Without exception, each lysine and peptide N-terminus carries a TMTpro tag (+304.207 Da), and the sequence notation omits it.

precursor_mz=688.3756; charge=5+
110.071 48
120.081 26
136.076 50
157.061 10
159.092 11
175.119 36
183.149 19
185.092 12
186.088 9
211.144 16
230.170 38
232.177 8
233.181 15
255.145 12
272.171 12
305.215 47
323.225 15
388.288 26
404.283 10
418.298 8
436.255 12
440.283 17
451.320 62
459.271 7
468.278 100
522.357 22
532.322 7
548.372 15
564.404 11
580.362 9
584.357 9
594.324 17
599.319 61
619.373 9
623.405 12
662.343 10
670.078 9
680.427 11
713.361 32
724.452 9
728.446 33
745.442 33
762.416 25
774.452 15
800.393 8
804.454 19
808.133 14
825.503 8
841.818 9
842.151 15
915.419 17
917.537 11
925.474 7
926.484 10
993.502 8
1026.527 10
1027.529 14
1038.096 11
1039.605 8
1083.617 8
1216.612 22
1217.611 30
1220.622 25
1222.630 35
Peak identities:
  175.119 y1
  272.171 y2
  532.322 y4
  728.446 y6
  680.427 y9^2
  670.078 y14^3
  745.442 y16^3
  774.452 y17^3
  808.133 y18^3
  841.818 y19^3
  468.278 b1
  599.319 b2
  713.361 b3
  800.393 b4
  915.419 b5
  255.145 y2-NH3
  440.283 a1
  183.149 internal LP-CO
  185.092 internal SP
  211.144 internal LP
  110.071 imm. H
  120.081 imm. F
  136.076 imm. Y
  305.215 whole tag
  842.151 y19^3 M+1
Putative IDs:
- YMNSDTTSPELREHLAQKPVFLPR	0.99
Intensity explained: 52%; Taxon: Homo sapiens; Precursor neutral mass: 3436.842 Da

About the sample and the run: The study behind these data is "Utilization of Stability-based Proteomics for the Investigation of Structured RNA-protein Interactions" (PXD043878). Biological source: Homo sapiens. Sample conditions: strain: LNCaP; material: nuclear lysate. The digesting enzyme was trypsin. Tandem mass spectra were obtained on Orbitrap Exploris 480 by means of HCD fragmentation.